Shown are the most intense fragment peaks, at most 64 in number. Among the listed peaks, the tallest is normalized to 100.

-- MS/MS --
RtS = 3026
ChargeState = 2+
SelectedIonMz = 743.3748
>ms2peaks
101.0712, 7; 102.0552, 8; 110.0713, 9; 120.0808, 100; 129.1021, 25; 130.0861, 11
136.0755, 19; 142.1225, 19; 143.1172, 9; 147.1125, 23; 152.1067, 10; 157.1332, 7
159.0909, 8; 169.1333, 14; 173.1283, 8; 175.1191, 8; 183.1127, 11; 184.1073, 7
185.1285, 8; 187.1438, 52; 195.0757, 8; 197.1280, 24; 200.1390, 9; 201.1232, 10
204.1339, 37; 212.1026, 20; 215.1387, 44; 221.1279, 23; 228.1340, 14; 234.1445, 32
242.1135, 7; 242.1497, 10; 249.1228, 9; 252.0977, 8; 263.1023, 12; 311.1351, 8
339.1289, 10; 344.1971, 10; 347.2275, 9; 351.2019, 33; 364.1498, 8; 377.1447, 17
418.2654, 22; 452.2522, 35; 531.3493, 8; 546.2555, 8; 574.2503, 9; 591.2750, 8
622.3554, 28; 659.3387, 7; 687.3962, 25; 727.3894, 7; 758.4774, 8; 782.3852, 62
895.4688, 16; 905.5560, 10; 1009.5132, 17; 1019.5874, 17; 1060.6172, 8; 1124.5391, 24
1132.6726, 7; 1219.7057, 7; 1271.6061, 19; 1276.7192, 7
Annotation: imm(F) 120.0808; y7 782.3852; a2 187.1438; b2 215.1387; y2 204.1339; y4 452.2522; y3 351.2019; y6 622.3554; y1-H2O 129.1021; y10 1124.5391; b2-H2O 197.1280; internal-TF-CO 221.1279; y1 147.1125; y11 1271.6061; y9 1009.5132; internal-FDN 377.1447; y8 895.4688; internal-NI 228.1340; internal-FD 263.1023; y1-NH3 130.0861; b3-H2O 344.1971; internal-TF 249.1228; internal-NI-CO 200.1390; b5-NH3 574.2503; internal-TFD 364.1498; b5 591.2750
Peptide candidates: {"LTFDNIC[Carbamidomethyl]GLTFGK": "99%"}
Intensity explained: 62% | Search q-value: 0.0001 | Order taken from the database: L1-T2, G8-L9

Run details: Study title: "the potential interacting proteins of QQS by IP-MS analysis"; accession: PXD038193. The analysed material came from Arabidopsis thaliana. Anthers at flower stages 12-15 were collected; proteins were immunoprecipitated via the FLAG or GFP tag and analysed by LC-MS/MS on an LTQ instrument. The sample: material: anthers; time: flower stage 12-15; genotype: QQS overexpression (35S:QQS-Flag); extract: anti-FLAG immunoprecipitation. Proteins were digested with trypsin. Mass spectrometer: LTQ. Fragmentation method: HCD.